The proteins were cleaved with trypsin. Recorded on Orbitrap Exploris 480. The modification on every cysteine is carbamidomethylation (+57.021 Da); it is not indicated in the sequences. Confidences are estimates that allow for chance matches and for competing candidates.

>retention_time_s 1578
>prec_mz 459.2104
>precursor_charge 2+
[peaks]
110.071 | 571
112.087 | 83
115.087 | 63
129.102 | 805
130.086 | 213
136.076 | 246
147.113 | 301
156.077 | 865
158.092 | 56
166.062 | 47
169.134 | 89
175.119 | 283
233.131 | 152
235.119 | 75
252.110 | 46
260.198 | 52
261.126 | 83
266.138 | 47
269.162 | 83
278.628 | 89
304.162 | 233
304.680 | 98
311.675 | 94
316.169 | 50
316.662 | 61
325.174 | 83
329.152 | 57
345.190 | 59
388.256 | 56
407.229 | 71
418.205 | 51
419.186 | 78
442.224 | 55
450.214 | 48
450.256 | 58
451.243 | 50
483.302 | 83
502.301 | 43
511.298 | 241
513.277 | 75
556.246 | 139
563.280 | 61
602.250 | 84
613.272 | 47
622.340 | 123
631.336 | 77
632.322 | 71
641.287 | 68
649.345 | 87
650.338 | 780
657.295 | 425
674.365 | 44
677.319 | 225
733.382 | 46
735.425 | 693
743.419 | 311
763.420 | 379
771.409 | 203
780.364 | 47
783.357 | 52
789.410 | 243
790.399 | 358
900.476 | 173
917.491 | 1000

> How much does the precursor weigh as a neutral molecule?
916.406 Da [(m/z − 1.00728) × 2].

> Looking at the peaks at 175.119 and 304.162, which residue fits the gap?
The residue mass of glutamate (E) is 129.043, which matches the gap of 129.043.

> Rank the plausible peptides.
M(+15.99)LTHDER
How sure: 0.99

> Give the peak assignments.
[(110.071, "H immonium"), (112.087, "R-NH3 immonium"), (158.092, "y1-NH3+"), (175.119, "y1+"), (233.131, "a2+"), (261.126, "b2+"), (278.628, "y4++"), (304.162, "y2+"), (329.152, "y5++"), (419.186, "y3+"), (556.246, "y4+"), (657.295, "y5+")]
Probable co-eluting peptide: KGTENQLK [z=2] - y1+ 147.113, y2+ 260.198, y3+ 388.256, y4+ 502.301, y5+ 631.336, y7+ 789.410